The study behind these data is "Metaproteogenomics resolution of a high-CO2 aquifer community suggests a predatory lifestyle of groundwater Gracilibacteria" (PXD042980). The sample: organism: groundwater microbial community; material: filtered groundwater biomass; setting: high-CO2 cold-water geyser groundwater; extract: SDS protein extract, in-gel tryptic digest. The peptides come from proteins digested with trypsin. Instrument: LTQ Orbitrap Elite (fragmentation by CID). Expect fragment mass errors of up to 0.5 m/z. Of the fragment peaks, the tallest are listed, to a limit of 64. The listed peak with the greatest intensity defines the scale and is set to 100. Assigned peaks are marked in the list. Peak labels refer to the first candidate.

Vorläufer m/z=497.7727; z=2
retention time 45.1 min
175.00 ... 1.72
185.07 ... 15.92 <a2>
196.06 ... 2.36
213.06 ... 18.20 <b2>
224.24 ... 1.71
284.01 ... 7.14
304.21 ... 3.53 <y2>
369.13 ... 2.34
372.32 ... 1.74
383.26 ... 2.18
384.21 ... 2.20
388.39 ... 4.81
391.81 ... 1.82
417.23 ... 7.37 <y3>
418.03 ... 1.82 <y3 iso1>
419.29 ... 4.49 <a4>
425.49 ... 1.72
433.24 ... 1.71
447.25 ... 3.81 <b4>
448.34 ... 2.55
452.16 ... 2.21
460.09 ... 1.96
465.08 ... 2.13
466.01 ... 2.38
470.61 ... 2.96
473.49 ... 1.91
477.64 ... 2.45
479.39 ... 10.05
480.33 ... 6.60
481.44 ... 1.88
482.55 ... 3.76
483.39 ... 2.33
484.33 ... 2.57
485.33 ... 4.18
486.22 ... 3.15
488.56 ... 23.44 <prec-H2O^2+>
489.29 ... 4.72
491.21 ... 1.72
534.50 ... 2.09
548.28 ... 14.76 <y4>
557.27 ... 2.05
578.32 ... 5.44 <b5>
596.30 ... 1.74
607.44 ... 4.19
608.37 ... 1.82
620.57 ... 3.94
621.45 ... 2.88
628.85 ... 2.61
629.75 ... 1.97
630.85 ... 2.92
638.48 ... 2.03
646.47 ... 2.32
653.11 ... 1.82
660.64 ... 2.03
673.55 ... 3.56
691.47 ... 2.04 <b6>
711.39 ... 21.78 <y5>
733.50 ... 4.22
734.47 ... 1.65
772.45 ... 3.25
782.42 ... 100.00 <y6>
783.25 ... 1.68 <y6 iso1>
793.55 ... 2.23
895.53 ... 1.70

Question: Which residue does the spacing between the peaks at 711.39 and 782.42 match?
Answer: A difference of 71.03 is observed; it matches alanine (A), residue mass 71.04.

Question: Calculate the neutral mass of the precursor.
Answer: 993.531 Da. Working: subtract the proton mass 1.00728 from the m/z, then multiply by 2.

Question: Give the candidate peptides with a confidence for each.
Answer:
* VIAYMIER (confidence 99%)